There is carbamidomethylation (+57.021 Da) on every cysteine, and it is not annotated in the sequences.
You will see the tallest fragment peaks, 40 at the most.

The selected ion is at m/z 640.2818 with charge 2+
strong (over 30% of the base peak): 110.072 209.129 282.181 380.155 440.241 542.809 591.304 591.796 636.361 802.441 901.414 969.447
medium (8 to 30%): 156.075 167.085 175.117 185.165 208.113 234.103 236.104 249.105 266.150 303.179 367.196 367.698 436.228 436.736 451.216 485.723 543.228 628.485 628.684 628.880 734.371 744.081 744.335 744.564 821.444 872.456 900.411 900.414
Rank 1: LVS(+79.97)PS(+79.97)PVHQR
Confidence: 99%
Alternatives: n/a
Modifications: phosphorylation on S3 and phosphorylation on S5 | Theoretical neutral mass: 1278.5523 Da | Error: -2.5 ppm | Intensity explained: 43%
Ions assigned: y1 175.117, y2 303.179, y3 440.241, y5 636.361, y7 900.411, b3 380.155, y7-H3PO4 802.441, y8-H3PO4 969.447, b3-H3PO4 282.181, a2 185.165, precursor-H3PO4++ 591.304, Imm-H 110.072

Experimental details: Sample conditions: organism: Hordeum vulgare; material: seed embryo; extract: phosphopeptide enrichment (HAMMOC). Peptides were generated by digestion with trypsin. Mass spectrometer used: TripleTOF 5600.